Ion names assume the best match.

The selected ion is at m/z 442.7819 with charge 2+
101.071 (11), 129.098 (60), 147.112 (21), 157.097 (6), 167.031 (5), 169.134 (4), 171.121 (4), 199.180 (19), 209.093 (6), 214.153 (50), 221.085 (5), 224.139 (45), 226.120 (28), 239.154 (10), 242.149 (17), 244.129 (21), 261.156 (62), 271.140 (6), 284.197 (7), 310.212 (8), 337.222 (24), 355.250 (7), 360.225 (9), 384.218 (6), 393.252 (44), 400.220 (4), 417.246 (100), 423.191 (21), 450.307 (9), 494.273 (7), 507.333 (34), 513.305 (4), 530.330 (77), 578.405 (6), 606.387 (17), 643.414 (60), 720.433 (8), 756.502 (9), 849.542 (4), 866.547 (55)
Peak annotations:
101.071 a1
147.112 y1
157.097 internal-GV
214.153 a2
224.139 b2-H2O
242.149 b2
244.129 y2-NH3
261.156 y2
271.140 internal-GVN
284.197 internal-IIG
337.222 b3-H2O
360.225 y3
400.220 y4-NH3
417.246 y4
450.307 b4-H2O
507.333 b5-H2O
513.305 y5-NH3
530.330 y5
643.414 y6
720.433 b7-H2O
756.502 y7
Match: QLIIGVNK
Certainty: 99%
Next best: nothing close
PTMs: none
Elemental formula: C40H73N11O11
Theoretical neutral mass: 883.5491 Da
Precursor mass error: +0.2 ppm
Share of listed intensity explained: 65%
Neutral mass: 883.549 Da
Order not fixed by the main ion series: none

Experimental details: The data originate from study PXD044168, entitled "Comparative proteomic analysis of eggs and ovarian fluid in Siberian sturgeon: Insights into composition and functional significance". The biological source of the sample is Acipenser baerii. Comparative proteomic study of eggs and ovarian fluid collected from the same five hormonally stimulated Siberian sturgeon females in the spawning season. The aim was to characterise the protein composition of both materials and identify differentially abundant proteins and their functions. The proteins were cleaved with trypsin. MS used: Orbitrap Exploris 480.